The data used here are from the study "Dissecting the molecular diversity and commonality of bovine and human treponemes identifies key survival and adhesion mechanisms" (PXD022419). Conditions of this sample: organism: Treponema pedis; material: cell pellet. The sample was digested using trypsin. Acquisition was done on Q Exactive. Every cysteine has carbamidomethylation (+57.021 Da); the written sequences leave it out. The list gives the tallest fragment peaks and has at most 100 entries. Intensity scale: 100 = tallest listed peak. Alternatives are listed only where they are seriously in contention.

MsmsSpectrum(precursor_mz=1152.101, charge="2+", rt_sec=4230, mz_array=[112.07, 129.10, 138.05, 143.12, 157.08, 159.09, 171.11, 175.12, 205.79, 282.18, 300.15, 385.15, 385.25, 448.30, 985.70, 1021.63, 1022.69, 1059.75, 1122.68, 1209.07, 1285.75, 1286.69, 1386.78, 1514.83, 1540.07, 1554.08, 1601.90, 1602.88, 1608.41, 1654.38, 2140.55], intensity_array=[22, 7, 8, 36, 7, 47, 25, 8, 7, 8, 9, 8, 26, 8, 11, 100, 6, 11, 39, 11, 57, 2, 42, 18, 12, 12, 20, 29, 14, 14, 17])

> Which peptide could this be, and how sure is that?
GIEWSESGATYTPIALIEPIR (0.90)

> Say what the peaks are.
  143.12 a2
  159.09 imm W
  171.11 b2
  175.12 y1
  282.18 internal PIA
  300.15 b3
  385.25 y3
  1021.63 y9
  1122.68 y10
  1285.75 y11
  1386.78 y12
  1601.90 y15

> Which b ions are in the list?
b2 and b3.

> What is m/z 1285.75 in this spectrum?
m/z: 1285.75 | Ion: y11 | Description: the last 11 residues (YTPIALIEPIR), charge 1+

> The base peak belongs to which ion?
The ion at m/z 1021.63 is y9, corresponding to the last 9 residues (PIALIEPIR), charge 1+.

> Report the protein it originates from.
DNA ligase (ligA, S5ZVM5, Treponema pedis), residues 307 to 327.